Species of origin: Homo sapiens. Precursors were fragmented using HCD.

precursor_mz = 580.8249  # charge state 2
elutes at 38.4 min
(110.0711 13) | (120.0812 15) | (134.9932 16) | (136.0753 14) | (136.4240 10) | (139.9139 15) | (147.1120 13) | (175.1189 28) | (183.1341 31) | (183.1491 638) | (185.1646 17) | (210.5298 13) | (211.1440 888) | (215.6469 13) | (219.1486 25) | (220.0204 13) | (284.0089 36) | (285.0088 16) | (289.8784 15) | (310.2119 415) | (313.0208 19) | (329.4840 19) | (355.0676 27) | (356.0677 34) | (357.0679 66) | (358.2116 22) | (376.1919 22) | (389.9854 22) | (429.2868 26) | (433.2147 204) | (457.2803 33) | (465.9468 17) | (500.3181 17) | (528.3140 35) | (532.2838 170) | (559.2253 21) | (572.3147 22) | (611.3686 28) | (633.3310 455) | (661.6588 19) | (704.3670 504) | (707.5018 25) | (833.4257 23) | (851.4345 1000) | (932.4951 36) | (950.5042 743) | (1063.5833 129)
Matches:
1) PLVFATVGSNR | 99%
Modifications: none; Calculated mass: 1159.6350 Da; Share of listed intensity explained: 90%; From protein: Polycomb protein EED (EED, O75530); Order not shown by the fragments: S9-N10
Matched peaks:
120.0812 → immonium F
175.1189 → y1
183.1491 → a2
211.1440 → b2
310.2119 → b3
376.1919 → y3
429.2868 → a4
433.2147 → y4
457.2803 → b4
528.3140 → b5
532.2838 → y5
572.3147 → precursor-NH3 2+
633.3310 → y6
704.3670 → y7
833.4257 → y8-H2O
851.4345 → y8
932.4951 → y9-H2O
950.5042 → y9
1063.5833 → y10